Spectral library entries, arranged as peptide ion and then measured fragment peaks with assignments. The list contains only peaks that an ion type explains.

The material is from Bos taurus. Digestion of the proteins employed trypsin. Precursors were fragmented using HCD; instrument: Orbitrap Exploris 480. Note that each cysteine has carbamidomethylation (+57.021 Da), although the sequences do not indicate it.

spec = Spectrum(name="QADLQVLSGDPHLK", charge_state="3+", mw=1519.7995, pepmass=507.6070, x=[866.473, 753.389, 666.358, 655.342, 638.313, 637.330, 556.273, 538.261, 494.308, 428.213, 411.188, 410.204, 397.255, 357.176, 348.202, 315.130, 298.103, 260.197, 147.113, 130.086, 129.102, 110.071], abundance=[24.2, 69.3, 18.2, 14.3, 8.1, 16.7, 27.0, 28.3, 100.0, 17.6, 8.3, 13.7, 7.7, 8.0, 9.0, 14.4, 7.6, 9.9, 17.9, 12.5, 31.1, 43.8], ann=["y8+", "y7+", "y6+", "b6+", "b6-NH3+", "b6-H2O+", "b5+", "b5-H2O+", "y4+", "b4+", "b4-NH3+", "b4-H2O+", "y3+", "DLQ internal", "PHL internal", "b3+", "b3-NH3+", "y2+", "y1+", "y1-NH3+", "y1-H2O+", "H immonium"])
Probability correct: 0.99

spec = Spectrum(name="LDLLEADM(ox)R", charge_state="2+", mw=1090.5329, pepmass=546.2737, x=[978.454, 914.459, 863.428, 799.431, 750.345, 686.347, 637.261, 573.263, 508.219, 444.221, 342.203, 322.154, 314.207, 258.157, 229.118, 201.123, 175.119], abundance=[14.9, 35.3, 20.6, 41.1, 42.5, 59.0, 78.3, 83.2, 29.5, 23.8, 37.1, 38.1, 54.1, 51.7, 86.1, 100.0, 46.5], ann=["y8+", "y8-CH4SO+", "y7+", "y7-CH4SO+", "y6+", "y6-CH4SO+", "y5+", "y5-CH4SO+", "y4+", "y4-CH4SO+", "b3+", "y2+", "a3+", "y2-CH4SO+", "b2+", "a2+", "y1+"])
Probability correct: 0.99